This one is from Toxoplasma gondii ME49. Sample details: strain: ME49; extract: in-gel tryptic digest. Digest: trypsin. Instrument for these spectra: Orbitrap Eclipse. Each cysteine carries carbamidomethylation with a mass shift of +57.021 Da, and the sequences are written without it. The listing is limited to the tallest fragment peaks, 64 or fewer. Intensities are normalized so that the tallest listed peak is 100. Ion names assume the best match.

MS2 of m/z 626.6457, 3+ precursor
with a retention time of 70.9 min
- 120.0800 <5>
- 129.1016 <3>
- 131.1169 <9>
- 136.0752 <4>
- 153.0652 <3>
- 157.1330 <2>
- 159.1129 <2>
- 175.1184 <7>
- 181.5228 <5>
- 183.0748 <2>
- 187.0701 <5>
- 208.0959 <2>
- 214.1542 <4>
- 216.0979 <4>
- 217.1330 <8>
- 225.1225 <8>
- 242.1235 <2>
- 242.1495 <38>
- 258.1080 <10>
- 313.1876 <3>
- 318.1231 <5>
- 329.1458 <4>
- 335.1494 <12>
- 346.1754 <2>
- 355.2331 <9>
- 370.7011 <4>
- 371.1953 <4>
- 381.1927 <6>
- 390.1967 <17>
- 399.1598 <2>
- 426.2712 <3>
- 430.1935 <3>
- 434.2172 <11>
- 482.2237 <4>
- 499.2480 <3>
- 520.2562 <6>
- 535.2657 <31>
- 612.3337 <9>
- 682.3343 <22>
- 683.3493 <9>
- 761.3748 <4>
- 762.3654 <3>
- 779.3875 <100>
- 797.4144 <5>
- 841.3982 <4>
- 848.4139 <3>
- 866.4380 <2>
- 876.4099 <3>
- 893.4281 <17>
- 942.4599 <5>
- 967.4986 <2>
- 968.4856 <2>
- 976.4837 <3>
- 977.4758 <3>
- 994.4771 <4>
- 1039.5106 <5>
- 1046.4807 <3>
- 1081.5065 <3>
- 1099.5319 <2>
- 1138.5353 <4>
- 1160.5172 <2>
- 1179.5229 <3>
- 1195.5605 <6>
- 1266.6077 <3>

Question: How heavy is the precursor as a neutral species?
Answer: Neutral mass = 3 × (m/z − 1.00728) = 1876.915 Da.

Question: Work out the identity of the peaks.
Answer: [(175.1184, "y1 +R"), (335.1494, "y2 +C"), (434.2172, "y3 +V"), (535.2657, "y4 +T"), (682.3343, "y5 +F"), (779.3875, "y6 +P"), (390.1967, "y6^2"), (893.4281, "y7 +N"), (994.4771, "y8 +T"), (1081.5065, "y9 +S"), (1138.5353, "y10 +G"), (1195.5605, "y11 +G"), (242.1495, "b2 +IQ"), (355.2331, "b3 +L"), (426.2712, "b4 +A"), (612.3337, "b6 +GE"), (797.4144, "b9 +AGG"), (1099.5319, "b12 +STN"), (318.1231, "y2-NH3"), (761.3748, "y6-H2O"), (762.3654, "y6-NH3"), (381.1927, "y6-H2O^2"), (876.4099, "y7-NH3"), (225.1225, "b2-NH3"), (866.4380, "b10-H2O"), (214.1542, "a2"), (187.0701, "internal-GE"), (216.0979, "internal-TN"), (258.1080, "internal-AGE"), (313.1876, "internal-QLA"), (329.1458, "internal-AGEA"), (346.1754, "internal-PFT"), (371.1953, "internal-LAGE"), (120.0800, "immonium F")]

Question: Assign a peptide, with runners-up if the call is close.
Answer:
  IQLAGEAGGSTNPFTVCR, very high, 99%